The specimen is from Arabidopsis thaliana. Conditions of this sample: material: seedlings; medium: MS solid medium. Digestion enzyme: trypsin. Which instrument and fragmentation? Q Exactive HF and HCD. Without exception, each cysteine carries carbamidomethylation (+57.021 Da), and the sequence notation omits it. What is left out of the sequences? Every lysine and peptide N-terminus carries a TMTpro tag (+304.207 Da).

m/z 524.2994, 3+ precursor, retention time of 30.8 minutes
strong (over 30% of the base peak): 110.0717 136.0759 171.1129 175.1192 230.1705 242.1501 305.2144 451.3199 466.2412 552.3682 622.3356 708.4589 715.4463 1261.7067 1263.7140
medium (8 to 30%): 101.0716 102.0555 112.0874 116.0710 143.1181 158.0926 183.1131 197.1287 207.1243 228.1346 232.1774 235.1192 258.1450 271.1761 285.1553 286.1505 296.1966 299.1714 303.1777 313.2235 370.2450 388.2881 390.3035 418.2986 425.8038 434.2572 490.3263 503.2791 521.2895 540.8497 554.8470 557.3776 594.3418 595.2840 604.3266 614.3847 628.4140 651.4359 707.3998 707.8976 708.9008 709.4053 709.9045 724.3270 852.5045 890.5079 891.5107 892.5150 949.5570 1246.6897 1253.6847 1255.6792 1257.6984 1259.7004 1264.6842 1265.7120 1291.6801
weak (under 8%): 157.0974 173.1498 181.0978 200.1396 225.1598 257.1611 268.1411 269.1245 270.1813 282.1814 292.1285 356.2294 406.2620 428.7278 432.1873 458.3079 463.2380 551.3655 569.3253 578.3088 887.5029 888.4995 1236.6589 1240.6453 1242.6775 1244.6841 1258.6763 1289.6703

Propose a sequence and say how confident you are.
ESTPHSAVVALR
Confidence: 99%
Other possibilities: nothing close

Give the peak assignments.
y1 (175.12) | immonium H (110.07) | whole tag (305.21) | b3 (622.34) | y7 (715.45) | b1 (434.26) | b2 (521.29) | b3-H2O (604.33) | y1-NH3 (158.09) | immonium R-NH3 (112.09) | internal SAV (258.15) | y6 (628.41) | y2-NH3 (271.18) | immonium E (102.06) | y9 (949.56) | a3 (594.34) | b2-H2O (503.28) | y8 (852.50) | y5 (557.38) | a1 (406.26) | y4 (458.31) | internal AVV (270.18) | y11(2+) (569.33) | b6-H2O(2+) (463.24) | b5(2+) (428.73)

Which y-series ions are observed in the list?
y1, y4, y5, y6, y7, y8, y9 and y11.